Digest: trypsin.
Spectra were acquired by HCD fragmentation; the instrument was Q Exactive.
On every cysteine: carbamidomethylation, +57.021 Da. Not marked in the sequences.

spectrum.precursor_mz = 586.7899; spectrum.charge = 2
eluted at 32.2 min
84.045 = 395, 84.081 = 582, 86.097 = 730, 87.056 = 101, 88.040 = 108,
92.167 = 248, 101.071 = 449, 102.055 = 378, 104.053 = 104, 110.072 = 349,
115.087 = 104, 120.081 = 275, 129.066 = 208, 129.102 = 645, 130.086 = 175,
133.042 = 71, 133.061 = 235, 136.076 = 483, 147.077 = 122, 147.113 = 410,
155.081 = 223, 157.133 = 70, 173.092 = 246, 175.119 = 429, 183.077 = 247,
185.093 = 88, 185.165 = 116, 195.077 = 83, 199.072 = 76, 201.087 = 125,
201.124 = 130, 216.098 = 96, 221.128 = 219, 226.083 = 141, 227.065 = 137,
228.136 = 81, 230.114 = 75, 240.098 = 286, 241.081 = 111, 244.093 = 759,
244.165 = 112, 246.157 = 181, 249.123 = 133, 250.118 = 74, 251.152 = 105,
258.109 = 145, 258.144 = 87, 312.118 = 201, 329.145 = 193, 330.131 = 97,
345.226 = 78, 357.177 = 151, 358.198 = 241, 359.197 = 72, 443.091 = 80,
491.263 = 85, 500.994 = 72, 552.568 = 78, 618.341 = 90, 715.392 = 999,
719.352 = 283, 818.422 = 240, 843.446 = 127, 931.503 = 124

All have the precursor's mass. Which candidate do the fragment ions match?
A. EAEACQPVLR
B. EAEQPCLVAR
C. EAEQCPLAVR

B, EAEQPCLVAR. Counting the matched b and y ions gives 4 for A, 9 for B and 7 for C.

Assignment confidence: 0.99
Peaks accounted for:
715.39 → y6
86.10 → imm(L/I)
101.07 → imm(Q)
175.12 → y1
84.05 → imm(E-H2O)
102.06 → a1
183.08 → b2-H2O
173.09 → a2
358.20 → y6^2+
312.12 → b3-H2O
329.15 → AEQ internal
246.16 → y2
843.45 → y7
201.09 → b2
330.13 → b3
618.34 → y5
345.23 → y3
133.04 → imm(C(cam))